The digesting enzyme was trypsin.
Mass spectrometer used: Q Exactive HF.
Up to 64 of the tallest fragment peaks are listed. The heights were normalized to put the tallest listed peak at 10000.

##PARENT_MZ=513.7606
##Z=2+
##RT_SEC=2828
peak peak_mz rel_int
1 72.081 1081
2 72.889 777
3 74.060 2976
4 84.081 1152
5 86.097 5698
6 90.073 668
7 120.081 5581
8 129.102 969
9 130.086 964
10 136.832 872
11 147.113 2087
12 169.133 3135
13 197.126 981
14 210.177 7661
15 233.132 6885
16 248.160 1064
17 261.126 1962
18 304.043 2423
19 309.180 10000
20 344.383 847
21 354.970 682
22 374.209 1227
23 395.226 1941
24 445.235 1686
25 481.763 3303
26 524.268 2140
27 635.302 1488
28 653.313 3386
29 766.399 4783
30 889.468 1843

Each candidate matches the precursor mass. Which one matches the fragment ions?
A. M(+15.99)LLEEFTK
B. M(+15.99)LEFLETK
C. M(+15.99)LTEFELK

A
Matched b and y ions by option: 8 for A, 4 for B and 3 for C.

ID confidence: very strong, 99%
Matched peaks:
m/z 74.06: imm T
m/z 84.08: imm K-NH3
m/z 86.10: imm L/I
m/z 120.08: imm F
m/z 129.10: y1-H2O
m/z 130.09: y1-NH3
m/z 147.11: y1
m/z 233.13: a2
m/z 248.16: y2
m/z 261.13: b2
m/z 374.21: b3
m/z 395.23: y3
m/z 481.76: precursor-CH4SO^2+
m/z 524.27: y4
m/z 635.30: y5-H2O
m/z 653.31: y5
m/z 766.40: y6